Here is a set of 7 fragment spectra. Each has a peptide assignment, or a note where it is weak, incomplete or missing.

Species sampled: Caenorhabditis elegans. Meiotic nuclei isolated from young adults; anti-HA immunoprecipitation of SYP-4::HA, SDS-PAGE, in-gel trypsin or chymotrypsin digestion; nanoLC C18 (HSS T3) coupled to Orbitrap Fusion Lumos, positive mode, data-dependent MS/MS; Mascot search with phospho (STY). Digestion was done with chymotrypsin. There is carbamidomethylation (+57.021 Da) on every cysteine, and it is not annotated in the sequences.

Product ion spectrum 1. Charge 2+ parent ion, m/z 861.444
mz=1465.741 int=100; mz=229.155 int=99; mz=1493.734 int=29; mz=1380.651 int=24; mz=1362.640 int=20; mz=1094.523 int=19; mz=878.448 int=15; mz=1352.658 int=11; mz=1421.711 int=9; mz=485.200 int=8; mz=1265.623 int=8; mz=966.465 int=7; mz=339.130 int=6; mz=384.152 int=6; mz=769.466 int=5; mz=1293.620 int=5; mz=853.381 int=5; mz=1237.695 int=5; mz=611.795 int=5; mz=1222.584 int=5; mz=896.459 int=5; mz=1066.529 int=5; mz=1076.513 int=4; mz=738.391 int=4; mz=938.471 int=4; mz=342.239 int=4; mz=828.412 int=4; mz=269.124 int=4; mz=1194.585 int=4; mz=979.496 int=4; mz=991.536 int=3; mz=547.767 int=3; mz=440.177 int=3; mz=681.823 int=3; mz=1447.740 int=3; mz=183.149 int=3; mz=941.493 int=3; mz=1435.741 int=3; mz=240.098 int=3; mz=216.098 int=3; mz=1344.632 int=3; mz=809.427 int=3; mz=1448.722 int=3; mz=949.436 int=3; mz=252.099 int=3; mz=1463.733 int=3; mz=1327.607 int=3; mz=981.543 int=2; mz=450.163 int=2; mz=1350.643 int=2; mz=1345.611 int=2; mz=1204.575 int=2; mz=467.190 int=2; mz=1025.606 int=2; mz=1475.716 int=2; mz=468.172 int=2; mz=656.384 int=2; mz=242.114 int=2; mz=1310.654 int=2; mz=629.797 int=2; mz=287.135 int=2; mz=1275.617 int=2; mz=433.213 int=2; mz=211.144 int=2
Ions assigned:
229.16 → y_2
342.24 → y_3
1025.61 → y_9
1237.70 → y_11
216.10 → b_2
287.14 → b_3
384.15 → b_4
485.20 → b_5
853.38 → b_8
966.47 → b_9
1094.52 → b_10
547.77 → b_10^2
1222.58 → b_11
611.80 → b_11^2
1293.62 → b_12
1380.65 → b_13
1493.73 → b_14
211.14 → y_2-H2O
269.12 → b_3-H2O
467.19 → b_5-H2O
468.17 → b_5-NH3
949.44 → b_9-NH3
1076.51 → b_10-H2O
1204.58 → b_11-H2O
1275.62 → b_12-H2O
1362.64 → b_13-H2O
681.82 → b_13-H2O^2
1475.72 → b_14-H2O
938.47 → a_9
1066.53 → a_10
1194.59 → a_11
1265.62 → a_12
1352.66 → a_13
1465.74 → a_14
738.39 → int(PDRLQQ)
Rank 1: TNAN[-17.0265]TPDRLQQASLPL, probability 75%
Precursor neutral mass: 1720.873 Da

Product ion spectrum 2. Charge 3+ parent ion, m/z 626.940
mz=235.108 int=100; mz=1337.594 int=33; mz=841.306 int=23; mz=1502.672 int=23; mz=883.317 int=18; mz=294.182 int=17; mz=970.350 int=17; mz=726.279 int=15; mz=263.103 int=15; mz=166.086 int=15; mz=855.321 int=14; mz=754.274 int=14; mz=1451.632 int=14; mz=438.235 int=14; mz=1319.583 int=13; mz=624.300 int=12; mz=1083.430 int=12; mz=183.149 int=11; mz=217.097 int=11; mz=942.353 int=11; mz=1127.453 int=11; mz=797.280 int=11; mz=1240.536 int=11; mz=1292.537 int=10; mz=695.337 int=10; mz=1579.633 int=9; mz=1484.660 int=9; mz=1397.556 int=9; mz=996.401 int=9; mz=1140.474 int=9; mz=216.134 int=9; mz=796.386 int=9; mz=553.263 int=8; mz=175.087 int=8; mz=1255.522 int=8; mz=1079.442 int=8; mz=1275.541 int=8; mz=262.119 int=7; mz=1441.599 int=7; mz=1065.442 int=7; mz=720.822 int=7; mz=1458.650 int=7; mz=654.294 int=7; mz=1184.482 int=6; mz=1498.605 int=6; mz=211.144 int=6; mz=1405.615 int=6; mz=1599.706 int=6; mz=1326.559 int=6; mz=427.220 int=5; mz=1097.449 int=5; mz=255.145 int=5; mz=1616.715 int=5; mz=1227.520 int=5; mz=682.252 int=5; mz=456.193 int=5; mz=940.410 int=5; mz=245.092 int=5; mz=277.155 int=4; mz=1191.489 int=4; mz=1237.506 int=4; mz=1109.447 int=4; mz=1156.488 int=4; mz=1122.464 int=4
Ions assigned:
166.09 → y_1
294.18 → y_2
438.24 → y_4
553.26 → y_5
624.30 → y_6
695.34 → y_7
796.39 → y_8
1191.49 → y_11
1292.54 → y_12
1405.62 → y_13
1502.67 → y_14
1616.72 → y_15
263.10 → b_2
970.35 → b_8
1083.43 → b_9
1184.48 → b_10
1255.52 → b_11
1326.56 → b_12
1498.61 → b_14
277.16 → y_2-NH3
1484.66 → y_14-H2O
245.09 → b_2-H2O
456.19 → b_4-H2O
1237.51 → b_11-H2O
235.11 → a_2
942.35 → a_8
1156.49 → a_10
1227.52 → a_11
183.15 → int(PL-CO)
211.14 → int(PL)
216.13 → int(SK)
262.12 → int(FN)
427.22 → int(PLTD)
Rank 1: DFNPLTDELTAADGSKF plus a calcium ion in place of two protons (+37.947 Da), site not determined, probability 90%
Protein's organism: Caenorhabditis elegans | Precursor neutral mass: 1877.798 Da

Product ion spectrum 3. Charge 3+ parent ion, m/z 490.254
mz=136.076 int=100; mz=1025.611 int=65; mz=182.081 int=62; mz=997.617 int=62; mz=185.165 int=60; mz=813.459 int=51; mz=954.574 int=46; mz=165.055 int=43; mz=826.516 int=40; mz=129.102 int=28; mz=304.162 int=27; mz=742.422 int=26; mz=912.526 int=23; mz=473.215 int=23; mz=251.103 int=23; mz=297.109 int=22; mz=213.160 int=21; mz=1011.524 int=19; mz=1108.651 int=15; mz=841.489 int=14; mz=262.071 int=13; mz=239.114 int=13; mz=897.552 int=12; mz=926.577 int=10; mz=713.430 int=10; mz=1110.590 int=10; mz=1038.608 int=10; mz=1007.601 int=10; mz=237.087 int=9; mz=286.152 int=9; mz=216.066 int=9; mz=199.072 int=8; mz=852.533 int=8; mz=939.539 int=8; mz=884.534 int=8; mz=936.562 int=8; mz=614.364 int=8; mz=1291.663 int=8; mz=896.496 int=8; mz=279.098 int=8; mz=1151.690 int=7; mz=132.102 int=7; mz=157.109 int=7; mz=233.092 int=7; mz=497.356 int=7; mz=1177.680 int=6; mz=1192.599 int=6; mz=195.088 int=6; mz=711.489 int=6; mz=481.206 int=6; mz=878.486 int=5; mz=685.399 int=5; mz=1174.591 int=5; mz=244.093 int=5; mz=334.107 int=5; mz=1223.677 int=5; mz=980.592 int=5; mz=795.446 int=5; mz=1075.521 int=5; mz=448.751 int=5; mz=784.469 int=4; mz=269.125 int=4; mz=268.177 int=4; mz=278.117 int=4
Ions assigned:
182.08 → y_1
297.11 → y_2
213.16 → b_2
497.36 → b_4
711.49 → b_6
826.52 → b_7
897.55 → b_8
954.57 → b_9
1025.61 → b_10
279.10 → y_2-H2O
1192.60 → y_11-CH4SO
1291.66 → y_12-CH4SO
936.56 → b_9-H2O
1007.60 → b_10-H2O
1108.65 → b_11-CH4SO
1223.68 → b_12-CH4SO
185.17 → a_2
926.58 → a_9
997.62 → a_10
244.09 → int(DAG)
334.11 → int(AM[+15.9949]D)
136.08 → immonium Y
Rank 1: IVKRLTDAGAM[+15.9949]DY, probability 99%
Modified residues: oxidation on M11 | Chemical formula: C63H105N17O21S | Calculated monoisotopic mass: 1467.7392 Da | Bonds covered: 9 of 12 | Protein's organism: Caenorhabditis elegans | Precursor neutral mass: 1467.740 Da

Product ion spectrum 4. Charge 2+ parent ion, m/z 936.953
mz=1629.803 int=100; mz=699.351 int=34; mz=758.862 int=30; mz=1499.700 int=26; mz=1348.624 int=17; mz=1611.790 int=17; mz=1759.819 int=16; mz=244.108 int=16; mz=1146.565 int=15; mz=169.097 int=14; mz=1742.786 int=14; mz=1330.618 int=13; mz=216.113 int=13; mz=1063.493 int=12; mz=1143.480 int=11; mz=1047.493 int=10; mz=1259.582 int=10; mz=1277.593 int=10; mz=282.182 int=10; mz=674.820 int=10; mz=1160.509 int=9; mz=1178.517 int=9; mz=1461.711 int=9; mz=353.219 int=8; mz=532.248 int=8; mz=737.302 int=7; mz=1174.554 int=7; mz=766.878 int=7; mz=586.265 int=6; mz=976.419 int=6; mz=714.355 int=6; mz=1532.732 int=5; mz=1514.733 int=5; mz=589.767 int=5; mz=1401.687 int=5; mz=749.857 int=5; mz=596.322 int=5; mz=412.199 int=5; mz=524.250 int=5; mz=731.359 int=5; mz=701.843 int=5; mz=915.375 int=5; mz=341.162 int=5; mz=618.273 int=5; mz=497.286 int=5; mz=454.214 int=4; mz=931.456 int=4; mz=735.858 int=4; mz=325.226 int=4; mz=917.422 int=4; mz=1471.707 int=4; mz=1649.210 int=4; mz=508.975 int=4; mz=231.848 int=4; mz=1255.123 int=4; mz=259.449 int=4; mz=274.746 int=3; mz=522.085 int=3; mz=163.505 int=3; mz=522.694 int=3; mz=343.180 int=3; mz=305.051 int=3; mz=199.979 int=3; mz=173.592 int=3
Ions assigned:
699.35 → y_6
1178.52 → y_10
1277.59 → y_11
1348.62 → y_12
1461.71 → y_13
1532.73 → y_14
1629.80 → y_15
244.11 → b_2
341.16 → b_3
412.20 → b_4
596.32 → b_6
976.42 → b_9
1174.55 → b_11
1499.70 → b_14
1160.51 → y_10-H2O
1259.58 → y_11-H2O
1330.62 → y_12-H2O
1514.73 → y_14-H2O
1611.79 → y_15-H2O
216.11 → a_2
1146.57 → a_11
1471.71 → a_14
169.10 → int(PA)
282.18 → int(PAL)
353.22 → int(PALA)
454.21 → int(PPMQ)
Rank 1: GWPALAVDQVVPPMQNL, carrying a calcium ion in place of two protons (+37.947 Da) at an undetermined site, probability 90%
Protein's organism: Caenorhabditis elegans | Precursor neutral mass: 1871.891 Da

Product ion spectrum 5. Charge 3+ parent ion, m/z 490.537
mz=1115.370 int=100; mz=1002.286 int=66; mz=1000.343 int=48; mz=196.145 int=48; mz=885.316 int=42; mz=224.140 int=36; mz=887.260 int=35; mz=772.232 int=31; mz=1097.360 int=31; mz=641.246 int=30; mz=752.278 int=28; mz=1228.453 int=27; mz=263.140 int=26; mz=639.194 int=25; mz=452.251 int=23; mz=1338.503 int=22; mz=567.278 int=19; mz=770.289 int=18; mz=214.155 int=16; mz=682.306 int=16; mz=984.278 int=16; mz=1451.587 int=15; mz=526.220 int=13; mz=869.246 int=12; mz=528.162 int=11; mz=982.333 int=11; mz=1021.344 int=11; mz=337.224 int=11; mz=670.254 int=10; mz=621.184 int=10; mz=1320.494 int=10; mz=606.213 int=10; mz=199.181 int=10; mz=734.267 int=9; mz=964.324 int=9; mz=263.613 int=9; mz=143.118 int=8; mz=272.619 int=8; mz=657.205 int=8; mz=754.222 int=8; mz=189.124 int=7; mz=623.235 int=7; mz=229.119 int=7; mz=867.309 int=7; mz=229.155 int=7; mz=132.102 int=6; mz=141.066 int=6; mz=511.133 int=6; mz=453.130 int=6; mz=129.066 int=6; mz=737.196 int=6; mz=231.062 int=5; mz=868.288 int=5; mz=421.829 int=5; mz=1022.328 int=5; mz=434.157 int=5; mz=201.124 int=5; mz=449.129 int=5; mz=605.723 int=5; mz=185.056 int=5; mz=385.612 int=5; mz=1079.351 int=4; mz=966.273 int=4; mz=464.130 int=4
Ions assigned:
132.10 → y_1
189.12 → y_2
526.22 → y_5
641.25 → y_6
770.29 → y_7
885.32 → y_8
1000.34 → y_9
1115.37 → y_10
1228.45 → y_11
1338.50 → b_12
623.24 → y_6-H2O
752.28 → y_7-H2O
867.31 → y_8-H2O
982.33 → y_9-H2O
1097.36 → y_10-H2O
224.14 → b_2-H2O
337.22 → b_3-H2O
452.25 → b_4-H2O
567.28 → b_5-H2O
682.31 → b_6-H2O
1320.49 → b_12-H2O
214.16 → a_2
201.12 → int(ID-CO)
229.12 → int(ID)
231.06 → int(DD)
453.13 → int(DGLE[+37.9469])
Rank 1: QLIDDDEDGLEGL with a calcium ion in place of two protons (+37.947 Da); the site is not settled, probability 90%
Protein's organism: Caenorhabditis elegans | Precursor neutral mass: 1468.589 Da

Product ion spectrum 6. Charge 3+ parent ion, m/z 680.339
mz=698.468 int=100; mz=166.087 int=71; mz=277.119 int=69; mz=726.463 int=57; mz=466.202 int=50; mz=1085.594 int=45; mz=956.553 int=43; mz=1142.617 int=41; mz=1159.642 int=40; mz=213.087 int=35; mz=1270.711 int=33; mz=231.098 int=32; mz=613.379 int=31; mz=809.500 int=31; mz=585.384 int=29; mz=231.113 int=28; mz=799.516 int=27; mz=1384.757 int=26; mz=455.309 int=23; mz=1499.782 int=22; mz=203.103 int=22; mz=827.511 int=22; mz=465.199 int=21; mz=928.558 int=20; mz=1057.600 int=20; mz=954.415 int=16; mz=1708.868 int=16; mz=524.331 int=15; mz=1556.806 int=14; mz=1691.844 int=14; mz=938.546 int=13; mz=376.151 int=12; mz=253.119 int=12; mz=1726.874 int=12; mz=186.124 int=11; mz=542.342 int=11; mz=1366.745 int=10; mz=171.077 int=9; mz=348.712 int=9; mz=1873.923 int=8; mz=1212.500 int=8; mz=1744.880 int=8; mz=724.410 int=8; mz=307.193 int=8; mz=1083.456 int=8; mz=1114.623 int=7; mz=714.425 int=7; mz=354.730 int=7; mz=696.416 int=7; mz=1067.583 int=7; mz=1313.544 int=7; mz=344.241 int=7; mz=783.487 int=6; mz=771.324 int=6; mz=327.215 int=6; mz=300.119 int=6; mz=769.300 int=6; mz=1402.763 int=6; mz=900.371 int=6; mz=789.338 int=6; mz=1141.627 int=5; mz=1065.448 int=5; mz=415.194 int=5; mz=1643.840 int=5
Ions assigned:
166.09 → y_1
769.30 → y_7
954.42 → y_9
1083.46 → y_10
1212.50 → y_11
1313.54 → y_12
327.22 → b_3
455.31 → b_4
542.34 → b_5
613.38 → b_6
307.19 → b_6^2
726.46 → b_7
827.51 → b_8
956.55 → b_9
1085.59 → b_10
1142.62 → b_11
1270.71 → b_12
1384.76 → b_13
1499.78 → b_14
1556.81 → b_15
1643.84 → b_16
1744.88 → b_17
1873.92 → b_18
277.12 → y_2-H2O
465.20 → y_4-H2O
1065.45 → y_10-H2O
524.33 → b_5-H2O
354.73 → b_7-H2O^2
809.50 → b_8-H2O
938.55 → b_9-H2O
1067.58 → b_10-H2O
1366.75 → b_13-H2O
1726.87 → b_17-H2O
585.38 → a_6
698.47 → a_7
799.52 → a_8
928.56 → a_9
1057.60 → a_10
1114.62 → a_11
186.12 → int(GK)
203.10 → int(TE-CO)
213.09 → int(TE-H2O)
231.10 → int(TE)
415.19 → int(GKNN[+0.9840])
Rank 1: RIGKSALTEEGKNN[+0.9840]GSTEF, probability 95%
Modified residues: deamidation on N14 | Chemical formula: C85H139N25O33 | Calculated monoisotopic mass: 2037.9967 Da | Bonds covered: 16 of 18 | Protein's organism: Caenorhabditis elegans | Precursor neutral mass: 2037.995 Da

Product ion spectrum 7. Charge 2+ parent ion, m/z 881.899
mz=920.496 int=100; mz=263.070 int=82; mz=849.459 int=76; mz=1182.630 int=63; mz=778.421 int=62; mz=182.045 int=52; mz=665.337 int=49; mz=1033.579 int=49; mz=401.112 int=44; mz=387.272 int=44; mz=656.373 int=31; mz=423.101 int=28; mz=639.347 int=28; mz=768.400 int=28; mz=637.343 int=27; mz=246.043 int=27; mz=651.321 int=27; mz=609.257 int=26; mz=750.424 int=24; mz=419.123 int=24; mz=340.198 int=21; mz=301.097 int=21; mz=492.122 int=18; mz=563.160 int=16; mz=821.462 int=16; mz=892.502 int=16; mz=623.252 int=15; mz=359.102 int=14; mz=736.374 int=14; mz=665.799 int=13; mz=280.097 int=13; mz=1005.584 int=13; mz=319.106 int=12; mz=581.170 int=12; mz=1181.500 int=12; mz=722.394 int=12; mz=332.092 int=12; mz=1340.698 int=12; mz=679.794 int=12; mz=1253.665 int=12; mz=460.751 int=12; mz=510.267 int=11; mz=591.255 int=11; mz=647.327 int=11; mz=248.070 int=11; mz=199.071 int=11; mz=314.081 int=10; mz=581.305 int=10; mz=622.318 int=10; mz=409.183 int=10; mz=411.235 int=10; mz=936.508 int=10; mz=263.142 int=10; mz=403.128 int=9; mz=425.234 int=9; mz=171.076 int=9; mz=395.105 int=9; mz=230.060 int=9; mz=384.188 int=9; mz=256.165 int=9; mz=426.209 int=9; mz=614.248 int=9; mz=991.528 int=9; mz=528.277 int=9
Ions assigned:
263.14 → y_2
1182.63 → y_12
1253.67 → y_13
1340.70 → y_14
263.07 → b_2
423.10 → b_3
581.17 → b_5
623.25 → b_12^2
679.79 → b_13^2
199.07 → b_2-CH4SO
359.10 → b_3-CH4SO
492.12 → b_4-H2O
563.16 → b_5-H2O
1181.50 → b_12-CH4SO
614.25 → b_12-H2O^2
395.11 → a_3
256.17 → int(IAA)
301.10 → int(CSA-H2O)
319.11 → int(CSA)
340.20 → int(PGGK)
528.28 → int(PGGKTS)
Rank 1: DM[+15.9949]CSAPGGKTSHIAALM, probability 90%
Modified residues: oxidation on M2 | Chemical formula: C71H119N21O25S3 | Calculated monoisotopic mass: 1761.7848 Da | Bonds covered: 7 of 16 | Protein's organism: Caenorhabditis elegans | Precursor neutral mass: 1761.783 Da